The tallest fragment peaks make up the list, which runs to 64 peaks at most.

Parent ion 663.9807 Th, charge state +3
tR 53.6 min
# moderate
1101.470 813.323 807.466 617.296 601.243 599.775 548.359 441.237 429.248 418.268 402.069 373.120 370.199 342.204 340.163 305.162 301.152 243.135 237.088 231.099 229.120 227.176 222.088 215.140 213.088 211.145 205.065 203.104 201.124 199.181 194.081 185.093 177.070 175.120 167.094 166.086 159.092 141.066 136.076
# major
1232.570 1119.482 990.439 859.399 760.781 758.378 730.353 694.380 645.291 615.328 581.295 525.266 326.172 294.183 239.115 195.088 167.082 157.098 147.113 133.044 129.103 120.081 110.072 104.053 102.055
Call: M(ox)GPTELLIEMEDWKGD(-h2o)K
Conf.: 0.85
Modifications: oxidation on M1 and dehydration on D16
Molecular formula: C87H136N20O29S2
Theoretical neutral mass: 1988.9224 Da
Mass error: -1.0 ppm
Explained intensity: 48%
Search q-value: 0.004
Protein: Fibrinogen beta chain (Fgb, Q8K0E8)
Location: 325-341
Taxon: Mus musculus
Stretches of unproven order: M1-G2, P3-L6, G15-D16
Marked peaks: 102.055 (immonium E), 104.053 (immonium M), 129.103 (y1-H2O), 141.066 (b2-CH4SO), 147.113 (y1), 159.092 (immonium W), 177.070 (a2), 205.065 (b2), 301.152 (y3), 429.248 (y4), 441.237 (PTEL internal), 581.295 (b6-CH4SO), 615.328 (y5), 617.296 (a6), 645.291 (b6), 694.380 (b7-CH4SO), 730.353 (y6), 758.378 (b7), 807.466 (b8-CH4SO), 859.399 (y7), 990.439 (y8), 1101.470 (y9-H2O), 1119.482 (y9), 1232.570 (y10)

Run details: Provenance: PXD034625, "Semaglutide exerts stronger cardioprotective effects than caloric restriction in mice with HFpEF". Sample origin: Mus musculus. The sample: material: blood plasma. Digest: trypsin. For these spectra the fragmentation method was HCD.